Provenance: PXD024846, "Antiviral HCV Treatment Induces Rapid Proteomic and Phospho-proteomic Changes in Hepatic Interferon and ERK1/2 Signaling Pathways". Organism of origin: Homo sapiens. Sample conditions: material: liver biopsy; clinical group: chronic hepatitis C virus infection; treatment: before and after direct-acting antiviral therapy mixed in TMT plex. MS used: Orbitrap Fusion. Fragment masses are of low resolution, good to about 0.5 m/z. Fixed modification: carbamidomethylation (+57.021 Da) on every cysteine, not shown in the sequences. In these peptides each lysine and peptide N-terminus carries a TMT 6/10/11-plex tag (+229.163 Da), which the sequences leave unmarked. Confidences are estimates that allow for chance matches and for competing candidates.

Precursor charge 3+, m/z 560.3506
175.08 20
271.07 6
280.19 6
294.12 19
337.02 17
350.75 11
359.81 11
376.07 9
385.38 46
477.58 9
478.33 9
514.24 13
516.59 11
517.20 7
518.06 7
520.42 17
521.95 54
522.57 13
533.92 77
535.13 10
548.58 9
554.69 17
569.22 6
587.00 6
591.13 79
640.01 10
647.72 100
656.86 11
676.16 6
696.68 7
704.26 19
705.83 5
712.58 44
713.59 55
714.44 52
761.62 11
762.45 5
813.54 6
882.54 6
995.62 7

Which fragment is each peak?
175.08 -> y1 +R, 514.24 -> y4 +LII, 294.12 -> b1^2+ +K, 350.75 -> b2^2+ +L, 995.62 -> b4 +S[+79.9663]Q, 640.01 -> b7^2+ +GIL, 696.68 -> b8^2+ +I, 271.07 -> y2-NH3, 385.38 -> b3-H3PO4^2+, 591.13 -> b7-H3PO4^2+, 647.72 -> b8-H3PO4^2+, 704.26 -> b9-H3PO4^2+, 554.69 -> prec-H2O^3+

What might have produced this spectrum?
1. KLS[+79.9663]QGILIIR, probability 0.99